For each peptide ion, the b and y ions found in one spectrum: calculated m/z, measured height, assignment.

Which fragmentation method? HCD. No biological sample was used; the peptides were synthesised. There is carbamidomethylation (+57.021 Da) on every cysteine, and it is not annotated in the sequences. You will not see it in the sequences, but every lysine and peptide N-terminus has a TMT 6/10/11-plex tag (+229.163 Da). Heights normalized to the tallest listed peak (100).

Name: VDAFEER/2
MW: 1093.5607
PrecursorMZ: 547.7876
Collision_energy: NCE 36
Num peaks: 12
175.12 82 y1
304.16 100 y2
329.24 19 b1
433.20 3 y3
444.27 64 b2
515.30 53 b3
580.27 5 y4
651.31 70 y5
662.37 54 b4
766.34 24 y6
791.41 68 b5
920.46 22 b6

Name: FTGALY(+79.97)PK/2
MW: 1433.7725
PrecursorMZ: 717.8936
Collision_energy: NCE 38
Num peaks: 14
376.28 50 y1
377.24 34 b1
473.33 100 y2
478.29 18 b2
535.31 18 b3
606.34 38 b4
716.36 15 y3
719.43 40 b5
829.44 9 y4
900.48 4 y5
957.50 10 y6
962.46 28 b6
1058.55 12 y7
1059.51 7 b7

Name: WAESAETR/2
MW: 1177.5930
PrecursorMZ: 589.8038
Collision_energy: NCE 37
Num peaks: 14
175.12 34 y1
276.17 100 y2
405.21 2 y3
416.25 21 b1
476.25 3 y4
487.29 13 b2
563.28 22 y5
616.33 24 b3
692.32 8 y6
703.36 25 b4
763.36 28 y7
774.40 31 b5
903.44 51 b6
1004.49 11 b7

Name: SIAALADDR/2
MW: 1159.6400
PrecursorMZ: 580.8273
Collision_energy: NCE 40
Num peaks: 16
175.12 70 y1
290.15 100 y2
317.20 29 b1
405.17 3 y3
430.29 18 b2
476.21 2 y4
501.32 29 b3
572.36 40 b4
589.29 2 y5
660.33 3 y6
685.44 14 b5
731.37 6 y7
756.48 4 b6
844.45 3 y8
871.51 11 b7
986.54 4 b8

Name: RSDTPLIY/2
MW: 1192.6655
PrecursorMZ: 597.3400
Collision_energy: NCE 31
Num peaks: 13
182.08 10 y1
295.17 13 y2
345.19 8 b4++
386.27 1 b1
393.72 8 b5++
450.26 100 b6++
505.30 3 y4
506.80 85 b7++
588.33 31 b3
606.35 5 y5
689.38 8 b4
899.51 66 b6
1012.60 11 b7

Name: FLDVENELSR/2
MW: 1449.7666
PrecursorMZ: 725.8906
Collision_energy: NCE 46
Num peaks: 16
175.12 47 y1
262.15 11 y2
375.24 19 y3
377.24 35 b1
490.32 15 b2
504.28 6 y4
605.35 100 b3
618.32 16 y5
704.42 23 b4
747.36 5 y6
833.46 25 b5
846.43 25 y7
947.50 12 b6
961.46 5 y8
1074.54 4 y9
1076.55 2 b7

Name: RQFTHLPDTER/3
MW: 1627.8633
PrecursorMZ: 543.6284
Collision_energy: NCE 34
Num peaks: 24
175.12 38 y1
193.64 1 b1++
257.67 3 b2++
304.16 2 y2
309.15 10 y5++
331.20 2 b3++
365.69 2 y6++
381.73 5 b4++
386.27 2 b1
405.21 52 y3
434.22 4 y7++
450.26 81 b5++
506.80 60 b6++
520.24 5 y4
558.28 8 y9++
612.84 56 b8++
617.29 100 y5
663.36 3 b9++
727.88 17 b10++
730.37 13 y6
762.45 4 b4
867.43 5 y7
899.50 6 b5
1012.59 3 b6

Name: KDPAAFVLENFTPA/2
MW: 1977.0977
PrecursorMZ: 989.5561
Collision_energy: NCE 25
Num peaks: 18
187.11 11 y2
288.16 5 y3
594.36 4 b7++
650.91 5 b8++
702.46 8 b2
715.43 12 b9++
772.45 20 b10++
845.98 33 b11++
870.54 1 b4
896.51 100 b12++
941.58 1 b5
1088.65 1 b6
1187.72 3 b7
1276.66 2 y12
1300.80 3 b8
1429.85 2 b9
1690.96 2 b11
1792.00 1 b12

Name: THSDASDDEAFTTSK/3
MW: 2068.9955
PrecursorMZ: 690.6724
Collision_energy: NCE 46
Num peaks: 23
234.64 16 b2++
278.16 10 b3++
331.22 20 b1
335.67 100 b4++
371.19 32 b5++
376.28 26 y1
414.71 10 b6++
463.31 41 y2
468.28 26 b2
472.22 17 b7++
529.73 27 b8++
555.31 10 b3
564.36 32 y3
594.25 3 b9++
665.40 23 y4
670.34 39 b4
741.37 9 b5
812.47 6 y5
828.40 3 b6
883.51 2 y6
943.43 7 b7
1058.46 13 b8
1187.50 3 b9

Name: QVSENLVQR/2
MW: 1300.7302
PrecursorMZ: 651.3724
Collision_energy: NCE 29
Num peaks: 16
175.12 83 y1
303.18 13 y2
358.23 99 b1
402.25 6 y3
457.30 62 b2
515.33 6 y4
544.33 14 b3
629.37 89 y5
673.37 57 b4
758.42 11 y6
787.41 57 b5
845.45 69 y7
900.50 73 b6
944.52 100 y8
999.57 88 b7
1127.63 59 b8